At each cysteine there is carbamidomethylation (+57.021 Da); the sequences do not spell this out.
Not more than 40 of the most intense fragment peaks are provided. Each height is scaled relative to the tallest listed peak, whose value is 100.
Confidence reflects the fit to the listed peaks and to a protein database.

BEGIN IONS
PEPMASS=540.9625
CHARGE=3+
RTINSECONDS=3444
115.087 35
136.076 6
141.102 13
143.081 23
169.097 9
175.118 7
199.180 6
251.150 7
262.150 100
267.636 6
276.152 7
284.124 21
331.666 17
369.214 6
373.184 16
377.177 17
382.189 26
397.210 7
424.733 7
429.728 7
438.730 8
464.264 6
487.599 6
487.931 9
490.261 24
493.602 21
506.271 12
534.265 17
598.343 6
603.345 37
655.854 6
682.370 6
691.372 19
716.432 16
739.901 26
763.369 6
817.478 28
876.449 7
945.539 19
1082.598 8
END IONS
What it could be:
1. AAPADLHQTLLIDSR, 99%
Modifications: none; Chemical formula: C70H117N21O23; Calculated monoisotopic mass: 1619.8631 Da; Mass error: +1.6 ppm; Intensity explained: 76%; Cleavages seen: 13 of 14; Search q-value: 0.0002; Residues whose order the peaks leave open: none
Ions assigned:
m/z 262.150: y2
m/z 603.345: y5
m/z 115.087: a2
m/z 817.478: y7
m/z 739.901: y13^2+
m/z 490.261: y4
m/z 143.081: b2
m/z 284.124: internal PAD
m/z 493.602: y13^3+
m/z 691.372: y12^2+
m/z 945.539: y8
m/z 377.177: y3
m/z 534.265: internal PADLH
m/z 716.432: y6
m/z 141.102: internal AP-28
m/z 169.097: internal AP
m/z 1082.598: y9
m/z 251.150: internal LH
m/z 397.210: internal PADL
m/z 175.118: y1
m/z 655.854: y11^2+
m/z 598.343: y10^2+
m/z 464.264: y8-18^2+
m/z 682.370: y12-18^2+

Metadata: Digest: trypsin. Recorded with HCD fragmentation (instrument: Q Exactive HF-X).